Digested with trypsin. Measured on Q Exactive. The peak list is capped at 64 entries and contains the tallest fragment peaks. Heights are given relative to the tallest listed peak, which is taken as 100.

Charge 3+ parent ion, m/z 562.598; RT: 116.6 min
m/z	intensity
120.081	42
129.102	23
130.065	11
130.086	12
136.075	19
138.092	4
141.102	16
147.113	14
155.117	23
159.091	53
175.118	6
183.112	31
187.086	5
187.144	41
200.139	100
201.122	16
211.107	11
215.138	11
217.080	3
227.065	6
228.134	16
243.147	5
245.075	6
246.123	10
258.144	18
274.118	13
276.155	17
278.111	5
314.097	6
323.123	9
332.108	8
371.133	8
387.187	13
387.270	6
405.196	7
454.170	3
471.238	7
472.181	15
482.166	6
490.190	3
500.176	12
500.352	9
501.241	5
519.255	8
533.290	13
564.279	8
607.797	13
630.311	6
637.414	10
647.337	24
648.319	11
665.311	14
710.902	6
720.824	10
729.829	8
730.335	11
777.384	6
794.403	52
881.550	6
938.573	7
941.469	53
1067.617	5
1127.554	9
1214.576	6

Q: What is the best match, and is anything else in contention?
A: NLEDSWFFNKEEK (99%)

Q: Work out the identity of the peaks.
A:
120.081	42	Imm-F
129.102	23	y1-H2O
130.065	11	?
130.086	12	y1-NH3
136.075	19	?
138.092	4	?
141.102	16	?
147.113	14	y1
155.117	23	?
159.091	53	Imm-W
175.118	6	?
183.112	31	?
187.086	5	?
187.144	41	?
200.139	100	a2
201.122	16	?
211.107	11	b2-NH3
215.138	11	?
217.080	3	internal ED-CO
227.065	6	internal ED-H2O
228.134	16	b2
243.147	5	internal NK
245.075	6	internal ED
246.123	10	internal SW-CO
258.144	18	y2-H2O
274.118	13	internal SW
276.155	17	y2
278.111	5	?
314.097	6	internal EDS-H2O
323.123	9	?
332.108	8	internal EDS
371.133	8	?
387.187	13	y3-H2O
387.270	6	?
405.196	7	y3
454.170	3	?
471.238	7	y7(2+)
472.181	15	?
482.166	6	?
490.190	3	?
500.176	12	?
500.352	9	?
501.241	5	?
519.255	8	internal FNKE
533.290	13	y4
564.279	8	y8(2+)
607.797	13	y9(2+)
630.311	6	y5-NH3
637.414	10	?
647.337	24	y5
648.319	11	?
665.311	14	y10(2+)
710.902	6	?
720.824	10	y11-H2O(2+)
729.829	8	y11(2+)
730.335	11	y11(2+) iso1
777.384	6	y6-NH3
794.403	52	y6
881.550	6	?
938.573	7	?
941.469	53	y7
1067.617	5	?
1127.554	9	y8
1214.576	6	y9

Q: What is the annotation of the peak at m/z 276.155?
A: The ion y2 gives the peak at m/z 276.155; it corresponds to the last 2 residues (EK), charge 1+.